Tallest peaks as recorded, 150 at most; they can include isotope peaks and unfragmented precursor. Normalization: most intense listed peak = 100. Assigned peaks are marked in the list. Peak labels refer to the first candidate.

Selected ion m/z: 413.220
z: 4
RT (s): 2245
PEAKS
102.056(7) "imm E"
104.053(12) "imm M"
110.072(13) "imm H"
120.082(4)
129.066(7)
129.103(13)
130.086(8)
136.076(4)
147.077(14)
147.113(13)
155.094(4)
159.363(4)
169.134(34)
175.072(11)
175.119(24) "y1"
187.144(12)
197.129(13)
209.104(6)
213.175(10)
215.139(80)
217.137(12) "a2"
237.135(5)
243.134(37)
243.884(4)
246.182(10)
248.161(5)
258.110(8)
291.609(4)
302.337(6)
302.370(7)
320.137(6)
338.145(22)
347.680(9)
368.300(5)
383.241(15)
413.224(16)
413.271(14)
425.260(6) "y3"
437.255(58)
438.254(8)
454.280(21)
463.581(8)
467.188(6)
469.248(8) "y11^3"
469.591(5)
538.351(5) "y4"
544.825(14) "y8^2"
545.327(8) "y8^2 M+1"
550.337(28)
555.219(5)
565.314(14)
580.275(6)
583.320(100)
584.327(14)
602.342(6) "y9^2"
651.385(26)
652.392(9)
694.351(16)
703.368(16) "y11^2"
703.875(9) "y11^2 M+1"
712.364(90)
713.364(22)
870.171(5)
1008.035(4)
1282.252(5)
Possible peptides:
- LMSDDKRHELIHR, very likely
Modifications: none | Chemical formula: C69H116N24O21S | Theoretical neutral mass: 1648.8468 Da | Share of listed intensity explained: 14% | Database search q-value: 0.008 | Protein match: Malate dehydrogenase, mitochondrial (MDH1, P17505) | Protein positions: 211-223 | Species: Saccharomyces cerevisiae | Precursor neutral mass: 1648.851 Da | Stretches of unproven order: L1-M2, S3-D4, K6-E9, I11-H12

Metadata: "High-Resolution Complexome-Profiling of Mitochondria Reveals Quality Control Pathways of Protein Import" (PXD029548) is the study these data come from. The material is from Saccharomyces cerevisiae. Experimental condition: material: isolated mitochondria; extract: digitonin-solubilised protein complexes, blue native gel slice; fraction: gel slice 113. The peptides result from digestion with trypsin. Measured on Orbitrap Exploris 480.